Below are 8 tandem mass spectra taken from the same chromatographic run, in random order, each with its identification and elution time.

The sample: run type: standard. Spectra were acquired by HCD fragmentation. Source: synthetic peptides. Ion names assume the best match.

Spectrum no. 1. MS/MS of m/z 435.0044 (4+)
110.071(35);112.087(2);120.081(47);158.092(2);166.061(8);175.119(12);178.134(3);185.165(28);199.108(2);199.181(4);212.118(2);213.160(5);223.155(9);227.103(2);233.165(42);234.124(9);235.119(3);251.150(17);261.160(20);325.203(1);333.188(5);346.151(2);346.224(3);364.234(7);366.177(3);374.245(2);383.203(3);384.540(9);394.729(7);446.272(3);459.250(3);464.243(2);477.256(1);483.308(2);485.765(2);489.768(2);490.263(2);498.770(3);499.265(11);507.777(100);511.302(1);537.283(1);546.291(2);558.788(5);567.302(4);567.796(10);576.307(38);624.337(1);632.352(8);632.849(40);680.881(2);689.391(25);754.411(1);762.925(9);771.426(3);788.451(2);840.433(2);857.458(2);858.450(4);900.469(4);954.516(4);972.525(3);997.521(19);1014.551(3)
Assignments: 507.78: y8++, 120.08: Imm-F, 233.17: internal-LF-CO, 632.85: y10++, 576.31: y9++, 110.07: Imm-H, 185.17: a2, 689.39: y11++, 261.16: internal-LF, 997.52: y8-NH3, 251.15: internal-LH, 175.12: y1, 499.27: y8-NH3++, 567.80: y9-NH3++, 762.93: y12++, 384.54: y9+++, 223.16: internal-LH-CO, 632.35: y5, 394.73: y6++, 364.23: internal-LLH, 213.16: b2, 333.19: y3, 900.47: y7-NH3, 567.30: y9-H2O++, 446.27: y4, 1014.55: y8, 459.25: y7++, 771.43: y6-NH3, 235.12: internal-HP, 383.20: internal-PER, 498.77: y8-H2O++, 374.25: internal-LFL, 158.09: y1-NH3, 112.09: Imm-R-NH3, 227.10: internal-PE, 199.11: internal-PE-CO, 788.45: y6, 680.88: y11-NH3++, 624.34: y10-NH3++, 754.41: y12-NH3++, 511.30: internal-FLLH
Potential peptides:
1. VLFLLHPERWLGTR: near certain, 99%
RT (min): 47.7

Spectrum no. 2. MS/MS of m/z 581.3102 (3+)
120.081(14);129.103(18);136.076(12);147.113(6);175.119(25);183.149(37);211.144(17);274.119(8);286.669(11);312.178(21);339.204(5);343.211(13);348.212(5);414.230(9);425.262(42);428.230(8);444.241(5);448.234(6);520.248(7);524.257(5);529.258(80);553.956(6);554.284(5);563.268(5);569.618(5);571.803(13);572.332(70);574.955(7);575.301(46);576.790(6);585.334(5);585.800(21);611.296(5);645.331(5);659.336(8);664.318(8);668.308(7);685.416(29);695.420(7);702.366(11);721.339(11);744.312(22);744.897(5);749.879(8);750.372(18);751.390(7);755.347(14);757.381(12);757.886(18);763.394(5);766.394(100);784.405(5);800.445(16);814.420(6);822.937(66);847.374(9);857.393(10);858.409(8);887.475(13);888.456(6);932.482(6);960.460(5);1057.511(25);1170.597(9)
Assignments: 766.39: y12++, 529.26: b9++, 572.33: y4, 822.94: y13++, 425.26: y3, 183.15: a2, 685.42: y5, 1057.51: b9, 175.12: y1, 585.80: b10++, 312.18: y2, 757.89: y12-NH3++, 211.14: b2, 800.45: y6, 120.08: Imm-F, 887.48: y7, 343.21: y5++, 702.37: y11++, 286.67: y4++, 1170.60: b10, 428.23: b7++, 659.34: b11++, 695.42: b6, 814.42: y13-NH3++, 339.20: b3, 784.41: b13++, 444.24: y7++, 348.21: b6++, 524.26: y8++
Potential peptides:
1. PLQRLSC(+57.02)SDLFIHR: near certain, 99%
RT (min): 33.9

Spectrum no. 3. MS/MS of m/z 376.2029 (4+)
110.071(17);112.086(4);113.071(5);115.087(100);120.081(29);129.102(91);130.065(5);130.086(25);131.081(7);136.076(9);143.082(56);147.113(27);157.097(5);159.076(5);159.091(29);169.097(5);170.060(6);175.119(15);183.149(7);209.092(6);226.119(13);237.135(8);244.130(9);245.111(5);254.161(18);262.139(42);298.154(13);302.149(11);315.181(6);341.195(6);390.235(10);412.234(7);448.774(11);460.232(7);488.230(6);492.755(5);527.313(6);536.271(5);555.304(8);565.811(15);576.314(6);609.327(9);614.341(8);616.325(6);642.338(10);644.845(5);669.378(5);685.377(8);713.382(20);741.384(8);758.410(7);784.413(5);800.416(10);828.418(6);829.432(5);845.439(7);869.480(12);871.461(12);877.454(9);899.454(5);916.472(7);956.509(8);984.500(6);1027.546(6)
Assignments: 115.09: a2, 129.10: y1-H2O, 143.08: b2, 262.14: y2, 120.08: Imm-F, 159.09: Imm-W, 147.11: y1, 130.09: y1-NH3, 254.16: internal-PR, 565.81: y9++, 302.15: internal-PGF, 390.24: y3, 244.13: y2-H2O, 877.45: y7, 609.33: y10++, 741.38: internal-PRPGFW, 555.30: internal-PRPGF, 131.08: internal-AS-CO, 412.23: internal-ASPR, 315.18: internal-WK, 488.23: internal-PGFW, 341.20: internal-SPR, 576.31: y4, 616.33: internal-PGFWK, 159.08: internal-AS, 245.11: y2-NH3, 644.85: y11++, 112.09: Imm-R-NH3
Potential peptides:
1. AAAASPRPGFWKDK: near certain, 99%
RT (min): 22.5

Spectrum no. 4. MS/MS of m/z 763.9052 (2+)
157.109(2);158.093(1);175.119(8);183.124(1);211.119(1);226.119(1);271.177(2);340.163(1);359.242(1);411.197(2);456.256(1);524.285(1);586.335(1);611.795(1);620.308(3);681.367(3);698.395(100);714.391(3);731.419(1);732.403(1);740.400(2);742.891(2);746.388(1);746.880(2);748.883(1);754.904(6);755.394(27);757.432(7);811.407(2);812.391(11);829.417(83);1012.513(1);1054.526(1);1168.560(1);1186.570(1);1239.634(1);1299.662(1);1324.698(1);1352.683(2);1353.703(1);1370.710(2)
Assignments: 698.40: y6, 829.42: b8, 755.39: prec-NH3++, 812.39: b8-NH3, 175.12: y1, 754.90: prec-H2O++, 714.39: b7, 681.37: y6-NH3, 620.31: b12++, 1352.68: b13, 157.11: y1-H2O, 1370.71: y13, 811.41: b8-H2O, 271.18: y2-NH3, 411.20: internal-PQNA, 586.34: b6, 1054.53: b10, 226.12: internal-PQ, 1168.56: b11, 1299.66: y12, 340.16: internal-PQN, 1324.70: a13, 1186.57: y11, 211.12: b2-NH3, 611.80: b12-NH3++, 1012.51: y9, 158.09: y1-NH3, 359.24: y3, 524.29: internal-PQNAL, 456.26: y4-NH3
Potential peptides:
1. RALSSAQDPQNALR: near certain, 99%
RT (min): 21.6

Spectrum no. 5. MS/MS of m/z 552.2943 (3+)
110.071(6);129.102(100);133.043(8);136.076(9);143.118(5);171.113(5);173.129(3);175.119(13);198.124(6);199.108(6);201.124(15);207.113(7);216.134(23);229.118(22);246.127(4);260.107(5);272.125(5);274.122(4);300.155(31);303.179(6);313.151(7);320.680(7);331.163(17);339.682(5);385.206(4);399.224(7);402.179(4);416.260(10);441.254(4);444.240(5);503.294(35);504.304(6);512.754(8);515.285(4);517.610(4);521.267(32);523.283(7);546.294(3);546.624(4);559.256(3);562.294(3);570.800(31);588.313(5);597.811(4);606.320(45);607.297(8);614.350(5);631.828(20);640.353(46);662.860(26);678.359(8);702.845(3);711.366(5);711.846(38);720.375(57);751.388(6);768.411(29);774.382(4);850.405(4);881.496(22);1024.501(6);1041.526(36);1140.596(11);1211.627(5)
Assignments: 720.38: y12++, 640.35: y5, 606.32: y10++, 1041.53: y8, 503.29: y4, 521.27: y8++, 300.16: internal-DLA, 570.80: y9++, 768.41: y6, 662.86: y11++, 216.13: b2, 229.12: internal-DL, 881.50: y7, 331.16: b3, 201.12: internal-SL, 175.12: y1, 1140.60: y9, 416.26: y3, 133.04: Imm-C(cam), 512.75: y8-NH3++, 523.28: y13+++, 313.15: b3-H2O, 399.22: internal-DLAV, 320.68: y5++, 110.07: Imm-H, 199.11: b2-NH3, 198.12: b2-H2O, 751.39: y6-NH3, 1024.50: y8-NH3, 303.18: y2, 171.11: internal-AV, 260.11: internal-VC(+57.02), 1211.63: y10, 711.37: y12-H2O++, 614.35: b6, 143.12: internal-AV-CO, 597.81: y10-NH3++, 515.29: b5, 246.13: internal-C(+57.02)L-CO, 402.18: internal-C(+57.02)LQ, 274.12: internal-C(+57.02)L, 774.38: b7, 441.25: y7++, 546.62: prec-NH3+++, 546.29: prec-H2O+++, 173.13: internal-SL-CO
Potential peptides:
1. SKDLAVC(+57.02)LQHSLQR: near certain, 99%
RT (min): 29.2

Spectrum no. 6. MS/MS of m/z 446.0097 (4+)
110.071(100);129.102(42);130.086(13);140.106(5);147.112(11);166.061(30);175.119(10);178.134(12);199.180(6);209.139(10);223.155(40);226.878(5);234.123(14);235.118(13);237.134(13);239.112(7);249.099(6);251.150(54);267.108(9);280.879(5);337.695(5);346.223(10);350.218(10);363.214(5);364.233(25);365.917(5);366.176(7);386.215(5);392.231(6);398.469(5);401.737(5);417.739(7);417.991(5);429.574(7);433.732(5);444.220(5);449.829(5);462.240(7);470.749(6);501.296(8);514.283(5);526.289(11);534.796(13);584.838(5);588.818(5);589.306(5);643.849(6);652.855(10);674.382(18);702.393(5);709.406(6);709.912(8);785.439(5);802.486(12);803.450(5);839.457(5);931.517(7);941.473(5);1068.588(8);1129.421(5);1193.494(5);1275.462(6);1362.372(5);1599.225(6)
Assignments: 110.07: Imm-H, 251.15: b2, 129.10: y1-H2O, 223.16: a2, 364.23: b3, 674.38: y5, 237.13: internal-HV, 235.12: internal-PH, 534.80: y8++, 130.09: y1-NH3, 802.49: y6, 147.11: y1, 652.86: y10++, 350.22: internal-LHV, 209.14: internal-HV-CO, 346.22: b3-H2O, 267.11: internal-HE, 1068.59: y8, 709.91: y11++ 13C, 239.11: internal-HE-CO, 931.52: y7, 366.18: internal-VHE, 417.74: y13++++, 643.85: y10-H2O++, 709.41: y11++, 249.10: internal-HE-H2O, 417.99: y13++++ 13C, 401.74: y6++, 363.21: y3-H2O, 337.70: y5++
Potential peptides:
1. IHILHVHEKHRPHK: near certain, 99%
RT (min): 9.5

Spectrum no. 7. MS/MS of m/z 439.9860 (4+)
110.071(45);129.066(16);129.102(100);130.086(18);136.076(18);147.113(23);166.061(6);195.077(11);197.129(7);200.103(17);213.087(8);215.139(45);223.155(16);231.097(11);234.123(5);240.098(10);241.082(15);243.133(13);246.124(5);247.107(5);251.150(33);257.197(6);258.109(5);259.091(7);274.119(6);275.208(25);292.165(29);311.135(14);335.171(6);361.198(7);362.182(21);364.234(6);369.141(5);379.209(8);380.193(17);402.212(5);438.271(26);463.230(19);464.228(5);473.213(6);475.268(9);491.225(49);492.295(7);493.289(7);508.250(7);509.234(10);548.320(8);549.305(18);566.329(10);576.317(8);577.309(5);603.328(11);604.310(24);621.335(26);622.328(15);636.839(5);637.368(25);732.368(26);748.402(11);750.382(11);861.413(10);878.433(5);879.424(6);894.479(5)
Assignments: 129.10: y1-H2O, 491.23: internal-QAQY, 215.14: a2, 110.07: Imm-H, 438.27: y3, 275.21: y2, 637.37: y5, 604.31: b5-H2O, 147.11: y1, 362.18: internal-EIH-H2O, 130.09: y1-NH3, 549.31: y4-NH3, 136.08: Imm-Y, 380.19: internal-EIH, 243.13: b2, 748.40: y6-NH3, 509.23: internal-EEIH, 566.33: y4, 379.21: y9+++, 548.32: y4-H2O, 492.30: internal-IHLQ, 508.25: internal-HLQE, 257.20: y2-H2O, 364.23: internal-IHL, 636.84: y10++
Potential peptides:
1. LEEIHLQEQAQYKK: near certain, 99%
RT (min): 24.6

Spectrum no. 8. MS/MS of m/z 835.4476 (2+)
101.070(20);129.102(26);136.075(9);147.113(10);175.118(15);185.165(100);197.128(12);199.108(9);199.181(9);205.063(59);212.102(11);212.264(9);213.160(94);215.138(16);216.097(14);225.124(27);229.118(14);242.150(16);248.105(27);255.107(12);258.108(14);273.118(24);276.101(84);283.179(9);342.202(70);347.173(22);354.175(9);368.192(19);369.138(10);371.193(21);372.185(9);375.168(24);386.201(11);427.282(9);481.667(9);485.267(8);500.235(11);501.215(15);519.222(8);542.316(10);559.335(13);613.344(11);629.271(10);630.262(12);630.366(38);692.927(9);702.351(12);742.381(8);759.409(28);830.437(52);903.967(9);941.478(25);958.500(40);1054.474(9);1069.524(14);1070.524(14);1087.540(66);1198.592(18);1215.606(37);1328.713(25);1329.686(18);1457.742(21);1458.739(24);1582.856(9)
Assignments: 185.17: a2, 213.16: b2, 342.20: b3, 1087.54: y9, 830.44: y7, 958.50: y8, 630.37: y5, 1215.61: y10, 759.41: y6, 129.10: y1-H2O, 1328.71: y11, 941.48: y8-NH3, 1458.74: y12 13C, 1457.74: y12, 371.19: internal-ELQ, 101.07: Imm-Q, 1198.59: y10-NH3, 242.15: internal-LQ, 1070.52: y9-NH3, 1069.52: y9-H2O, 258.11: internal-QE, 229.12: internal-VE, 559.34: y4, 613.34: y5-NH3, 500.24: internal-ELQE, 147.11: y1, 742.38: y6-NH3
Potential peptides:
1. LVELQEQAEAQRQK: near certain, 99%
RT (min): 22.8